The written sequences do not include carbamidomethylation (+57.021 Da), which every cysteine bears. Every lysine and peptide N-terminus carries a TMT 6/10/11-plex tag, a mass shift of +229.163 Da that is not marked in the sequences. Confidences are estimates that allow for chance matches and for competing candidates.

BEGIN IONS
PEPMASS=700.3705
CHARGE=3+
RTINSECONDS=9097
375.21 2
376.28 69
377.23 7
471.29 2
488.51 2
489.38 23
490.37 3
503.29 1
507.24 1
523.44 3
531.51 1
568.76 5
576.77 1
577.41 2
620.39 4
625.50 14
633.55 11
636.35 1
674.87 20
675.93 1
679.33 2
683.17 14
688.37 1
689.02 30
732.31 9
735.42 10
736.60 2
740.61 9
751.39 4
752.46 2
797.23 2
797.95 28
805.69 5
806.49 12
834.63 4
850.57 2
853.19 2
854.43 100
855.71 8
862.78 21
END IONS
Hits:
1) M(ox)AN(deam)GGTTCILVDMLK | tentative
2) MAN(deam)GGTTCILVDM(ox)LK | doubtful
Precursor neutral mass: 2098.090 Da
Peak assignments under the best match:
376.28 → y1
377.23 → b1
489.38 → y2
490.37 → y2 isotope
633.55 → b10++
683.17 → b11++
735.42 → y4
736.60 → y4 isotope
740.61 → y11++ or b12++
834.63 → y5
862.78 → b14++

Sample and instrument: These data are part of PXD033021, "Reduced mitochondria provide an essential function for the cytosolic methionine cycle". Derived from Paratrimastix pyriformis. The protein sample was treated with trypsin for digestion. The fragmentation method was CID, and the measurements were made on Orbitrap Fusion. MS2 resolution: low (0.5 m/z tolerance).